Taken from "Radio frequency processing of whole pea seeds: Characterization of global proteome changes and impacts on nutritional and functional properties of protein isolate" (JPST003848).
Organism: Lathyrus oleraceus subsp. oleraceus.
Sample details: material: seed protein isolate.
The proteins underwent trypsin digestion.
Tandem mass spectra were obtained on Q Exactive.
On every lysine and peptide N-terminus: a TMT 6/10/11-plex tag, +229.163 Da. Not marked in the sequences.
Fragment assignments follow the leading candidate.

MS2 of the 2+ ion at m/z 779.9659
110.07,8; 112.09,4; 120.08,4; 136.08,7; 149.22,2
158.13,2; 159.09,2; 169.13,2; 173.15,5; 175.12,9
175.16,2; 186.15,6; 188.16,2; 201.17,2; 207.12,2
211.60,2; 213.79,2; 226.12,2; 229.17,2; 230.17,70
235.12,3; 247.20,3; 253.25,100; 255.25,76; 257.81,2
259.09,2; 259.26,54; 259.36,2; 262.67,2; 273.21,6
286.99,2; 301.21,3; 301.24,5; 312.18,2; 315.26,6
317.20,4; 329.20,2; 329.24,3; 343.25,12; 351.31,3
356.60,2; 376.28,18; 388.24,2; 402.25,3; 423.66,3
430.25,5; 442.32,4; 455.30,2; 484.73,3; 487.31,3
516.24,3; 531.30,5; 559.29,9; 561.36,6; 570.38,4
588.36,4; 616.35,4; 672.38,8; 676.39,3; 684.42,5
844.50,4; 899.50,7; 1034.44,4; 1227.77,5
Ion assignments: 376.28 = y1 +K, 561.36 = y3 +GQ, 301.21 = b1 +A, 430.25 = b2 +E, 559.29 = b3 +E, 672.38 = b4 +L, 899.50 = b6 +IN, 487.31 = y2-NH3, 273.21 = a1, 402.25 = a2, 531.30 = a3, 230.17 = cleaved tag
Leading candidate: AEELINVGQK
Assignment confidence: 90%
Mods: only the fixed ones; Monoisotopic mass: 1557.9132 Da; Precursor mass error: +2.6 ppm; Intensity explained: 26%; Bond coverage: 7 of 9; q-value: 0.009; From protein: Eukaryotic translation initiation factor 3 subunit A (KIW84_031807, A0A9D4XU20); Position in protein: 14-23; Taxon: Pisum sativum; Neutral mass: 1557.917 Da